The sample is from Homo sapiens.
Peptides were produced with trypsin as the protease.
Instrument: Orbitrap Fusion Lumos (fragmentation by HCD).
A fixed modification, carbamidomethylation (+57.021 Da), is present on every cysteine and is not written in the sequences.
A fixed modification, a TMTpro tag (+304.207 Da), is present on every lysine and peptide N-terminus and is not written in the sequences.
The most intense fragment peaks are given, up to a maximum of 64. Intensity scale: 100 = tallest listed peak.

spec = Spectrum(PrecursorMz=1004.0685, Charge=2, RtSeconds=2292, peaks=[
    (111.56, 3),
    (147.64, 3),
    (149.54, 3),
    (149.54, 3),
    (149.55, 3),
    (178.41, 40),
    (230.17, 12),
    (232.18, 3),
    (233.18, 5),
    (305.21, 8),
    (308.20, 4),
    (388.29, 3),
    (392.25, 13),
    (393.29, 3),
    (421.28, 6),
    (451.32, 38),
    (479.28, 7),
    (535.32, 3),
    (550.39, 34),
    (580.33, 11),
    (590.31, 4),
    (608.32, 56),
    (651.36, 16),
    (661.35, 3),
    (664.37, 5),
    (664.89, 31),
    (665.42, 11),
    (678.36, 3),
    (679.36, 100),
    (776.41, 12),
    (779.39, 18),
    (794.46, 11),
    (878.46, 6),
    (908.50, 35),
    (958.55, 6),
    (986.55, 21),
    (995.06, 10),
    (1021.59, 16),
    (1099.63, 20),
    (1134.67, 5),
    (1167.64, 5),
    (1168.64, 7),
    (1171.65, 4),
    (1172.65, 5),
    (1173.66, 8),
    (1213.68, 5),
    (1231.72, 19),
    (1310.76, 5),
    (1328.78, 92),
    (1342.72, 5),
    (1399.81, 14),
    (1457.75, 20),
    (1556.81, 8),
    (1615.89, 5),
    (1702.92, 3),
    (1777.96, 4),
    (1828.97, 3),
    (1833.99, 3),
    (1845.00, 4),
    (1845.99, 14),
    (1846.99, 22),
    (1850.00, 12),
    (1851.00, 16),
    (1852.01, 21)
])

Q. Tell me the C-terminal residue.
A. Lysine, i.e. K.

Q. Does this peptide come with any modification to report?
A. None to report.

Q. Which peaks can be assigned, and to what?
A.
679.36: b4+
1328.78: y9+
608.32: b3+
451.32: y1+
908.50: y5+
550.39: y2+
664.89: y9++
986.55: b7+
1099.63: b8+
1457.75: b11+
1231.72: y8+
651.36: a4+
1021.59: y6+
1399.81: y10+
392.25: b1+
776.41: b5+
794.46: y4+
580.33: a3+
665.42: y3+
995.06: parent-H2O++
305.21: intact tag
1556.81: b12+
479.28: b2+
421.28: internal PPLI
958.55: a7+
1134.67: y7+
1615.89: y12+
1342.72: b10+
1310.76: y9-H2O+
1213.68: b9+
664.37: internal PPLINE
308.20: internal PPL
590.31: b3-H2O+
535.32: internal PPLIN
661.35: b4-H2O+

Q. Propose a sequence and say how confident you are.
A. SSEAPPLINEDVK
Chance of being right: 99%

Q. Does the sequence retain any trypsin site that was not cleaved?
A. No.

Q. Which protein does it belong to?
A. Dolichyl-diphosphooligosaccharide--protein glycosyltransferase subunit 1 (RPN1, P04843), residues 25 to 37.